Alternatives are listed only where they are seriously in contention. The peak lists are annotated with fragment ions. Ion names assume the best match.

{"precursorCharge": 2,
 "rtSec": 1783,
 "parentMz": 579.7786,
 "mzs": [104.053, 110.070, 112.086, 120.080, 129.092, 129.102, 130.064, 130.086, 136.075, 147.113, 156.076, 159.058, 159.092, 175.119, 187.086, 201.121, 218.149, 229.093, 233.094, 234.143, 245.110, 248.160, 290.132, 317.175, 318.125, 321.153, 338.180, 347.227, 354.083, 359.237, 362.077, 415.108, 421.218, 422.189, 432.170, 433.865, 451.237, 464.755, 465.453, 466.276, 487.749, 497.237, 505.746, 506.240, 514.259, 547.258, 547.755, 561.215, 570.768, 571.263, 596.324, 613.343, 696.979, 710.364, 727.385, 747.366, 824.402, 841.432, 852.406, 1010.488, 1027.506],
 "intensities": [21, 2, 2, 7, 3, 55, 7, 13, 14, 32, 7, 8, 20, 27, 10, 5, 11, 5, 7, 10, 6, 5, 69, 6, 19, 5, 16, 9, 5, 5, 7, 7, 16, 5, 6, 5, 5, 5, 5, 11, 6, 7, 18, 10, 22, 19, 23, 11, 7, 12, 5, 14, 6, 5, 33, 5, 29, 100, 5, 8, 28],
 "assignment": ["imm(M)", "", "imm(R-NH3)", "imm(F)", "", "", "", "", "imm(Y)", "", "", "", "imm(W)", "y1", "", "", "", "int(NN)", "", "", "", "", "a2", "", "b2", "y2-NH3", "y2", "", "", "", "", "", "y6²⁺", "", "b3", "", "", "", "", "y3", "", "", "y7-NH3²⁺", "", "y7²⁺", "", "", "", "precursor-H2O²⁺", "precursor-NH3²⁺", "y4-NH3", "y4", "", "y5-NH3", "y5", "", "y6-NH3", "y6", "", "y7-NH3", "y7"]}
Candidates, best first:
* MWNNFKYR: high, 99%
Modifications: none
Chemical formula: C54H75N15O12S
Precursor mass error: -1.2 ppm
Explained intensity: 61%
Cleavages seen: 7 of 7

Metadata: Sample conditions: run type: standard. Fragmentation was carried out by HCD. The peptides are synthetic standards.